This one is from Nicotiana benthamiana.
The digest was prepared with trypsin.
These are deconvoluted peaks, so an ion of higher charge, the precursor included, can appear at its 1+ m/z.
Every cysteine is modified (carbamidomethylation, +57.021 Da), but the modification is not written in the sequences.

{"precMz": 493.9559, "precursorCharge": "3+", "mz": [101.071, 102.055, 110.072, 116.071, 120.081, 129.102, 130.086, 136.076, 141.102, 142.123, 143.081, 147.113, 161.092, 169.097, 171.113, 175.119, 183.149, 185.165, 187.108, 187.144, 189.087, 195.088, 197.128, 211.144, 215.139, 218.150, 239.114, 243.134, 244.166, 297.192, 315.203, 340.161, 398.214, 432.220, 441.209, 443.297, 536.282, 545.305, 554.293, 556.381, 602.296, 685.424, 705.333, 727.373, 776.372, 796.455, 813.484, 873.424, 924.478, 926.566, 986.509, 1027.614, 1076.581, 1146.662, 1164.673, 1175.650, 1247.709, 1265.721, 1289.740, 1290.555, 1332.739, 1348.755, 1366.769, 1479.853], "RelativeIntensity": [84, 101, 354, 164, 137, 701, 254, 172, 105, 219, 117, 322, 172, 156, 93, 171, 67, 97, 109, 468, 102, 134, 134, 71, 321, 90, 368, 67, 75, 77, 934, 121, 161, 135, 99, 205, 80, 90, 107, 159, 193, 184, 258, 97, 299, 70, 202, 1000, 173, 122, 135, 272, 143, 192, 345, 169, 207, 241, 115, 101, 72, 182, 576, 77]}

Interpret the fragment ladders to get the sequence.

The precursor sits at m/z 493.9559 with charge 3+, so the neutral mass is 1478.846 Da.

The y series goes from the C-terminus, and its starting value is water plus a proton (19.018):
y1 147.113: +128.095 = K
y2 218.150: +71.037 = A
y3 315.203: +97.053 = P
y4 443.297: +128.094 = K
y5 556.381: +113.084 = L/I
y6 685.424: +129.043 = E
y7 813.484: +128.060 = Q
y8 926.566: +113.082 = L/I
y9 1027.614: +101.048 = T
y10 1164.673: +137.059 = H
y11 1265.721: +101.048 = T
y12 1366.769: +101.048 = T
Whole peptide (MH+) minus the last y ion: 113.08 = L/I

The b ions, taken from the N-terminus, build up from a proton (1.007):
b2 215.139: +214.132 = a gap that fits L/I + T (order open)
b(n) 554.293: +339.154 = unidentified residues
b(n) 924.478: +370.185 = unidentified residues

The peptide matched here is ITTHTLQELKPAK; its mass is calculated as 1478.846 Da. The mass differences alone cannot distinguish L from I.

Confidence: confident
Peak labels: 101.071 imm(Q); 102.055 imm(E); 110.072 imm(H); 129.102 y1-H2O; 130.086 y1-NH3; 141.102 int(PA-CO); 147.113 y1; 169.097 int(PA); 187.144 a2; 197.128 b2-H2O; 215.139 b2; 218.150 y2; 239.114 int(TH); 243.134 int(EL); 297.192 y3-H2O; 315.203 y3; 340.161 int(TTH); 441.209 int(TTHT); 443.297 y4; 536.282 b5-H2O; 554.293 b5; 556.381 y5; 685.424 y6; 796.455 y7-NH3; 813.484 y7; 924.478 b8; 926.566 y8; 1027.614 y9; 1146.662 y10-H2O; 1164.673 y10; 1247.709 y11-H2O; 1265.721 y11; 1348.755 y12-H2O; 1366.769 y12; 1479.853 precursor